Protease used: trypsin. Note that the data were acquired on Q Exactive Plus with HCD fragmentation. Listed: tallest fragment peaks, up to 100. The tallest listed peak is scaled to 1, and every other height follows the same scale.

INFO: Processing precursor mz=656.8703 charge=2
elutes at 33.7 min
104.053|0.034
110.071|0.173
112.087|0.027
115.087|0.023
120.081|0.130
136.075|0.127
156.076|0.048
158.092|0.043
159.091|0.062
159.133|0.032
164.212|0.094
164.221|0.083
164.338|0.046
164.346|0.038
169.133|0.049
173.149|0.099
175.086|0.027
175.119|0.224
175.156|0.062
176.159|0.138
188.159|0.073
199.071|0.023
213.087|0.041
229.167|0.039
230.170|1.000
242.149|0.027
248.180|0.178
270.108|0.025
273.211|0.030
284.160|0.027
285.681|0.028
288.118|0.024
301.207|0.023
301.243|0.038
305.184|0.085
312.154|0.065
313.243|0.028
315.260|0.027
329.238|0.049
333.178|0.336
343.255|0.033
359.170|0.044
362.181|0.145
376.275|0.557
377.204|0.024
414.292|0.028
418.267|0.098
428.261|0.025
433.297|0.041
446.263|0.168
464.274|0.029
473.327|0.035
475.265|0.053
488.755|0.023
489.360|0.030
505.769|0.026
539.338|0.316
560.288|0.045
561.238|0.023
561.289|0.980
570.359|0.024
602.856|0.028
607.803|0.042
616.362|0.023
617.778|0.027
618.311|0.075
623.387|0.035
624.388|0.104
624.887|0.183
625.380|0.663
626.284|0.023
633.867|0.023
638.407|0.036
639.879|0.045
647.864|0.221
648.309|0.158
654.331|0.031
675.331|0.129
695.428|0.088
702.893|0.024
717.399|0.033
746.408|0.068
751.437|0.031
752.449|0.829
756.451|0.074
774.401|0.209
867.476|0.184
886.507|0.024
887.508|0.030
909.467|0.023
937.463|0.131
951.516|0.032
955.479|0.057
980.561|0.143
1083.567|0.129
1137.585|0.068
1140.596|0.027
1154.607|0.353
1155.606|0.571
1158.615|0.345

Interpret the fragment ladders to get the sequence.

The precursor m/z of 656.8703 at charge 2+ translates to a neutral mass of 1311.726 Da.

Series: y; read from: C-terminus; start: water plus a proton (19.018):
y1 376.275: +357.257 = K(+229.16)
y2 539.338: +163.063 = Y
y3 638.407: +99.069 = V
y4 695.428: +57.021 = G
y5 752.449: +57.021 = G
y6 867.476: +115.027 = D
y7 980.561: +113.085 = L/I
Going from the last y ion to the whole peptide (MH+): 332.17 = C with the terminal +229.16

b ladder as read from the N-terminus, with a proton (1.007) as the base:
b1 333.178: +332.171 = C with the terminal +229.16
b2 446.263: +113.085 = L/I
b3 561.289: +115.026 = D
b4 618.311: +57.022 = G
b5 675.331: +57.020 = G
b6 774.401: +99.070 = V
b7 937.463: +163.062 = Y
Delta (MH+ - H2O - last b): 357.26 = K(+229.16)

This spectrum was matched to [TMT6plex]-CLDGGVYK[TMT6plex], which has a computed mass of 1311.726 Da. The mass differences alone cannot distinguish L from I.

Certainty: 0.99
Annotation: 136.075 -> imm. Y; 230.170 -> whole tag; 305.184 -> a1; 333.178 -> b1; 376.275 -> y1; 418.267 -> a2; 446.263 -> b2; 539.338 -> y2; 561.289 -> b3; 618.311 -> b4; 638.407 -> y3; 647.864 -> precursor-H2O^2+; 675.331 -> b5; 695.428 -> y4; 746.408 -> a6; 752.449 -> y5; 774.401 -> b6; 867.476 -> y6; 909.467 -> a7; 937.463 -> b7; 980.561 -> y7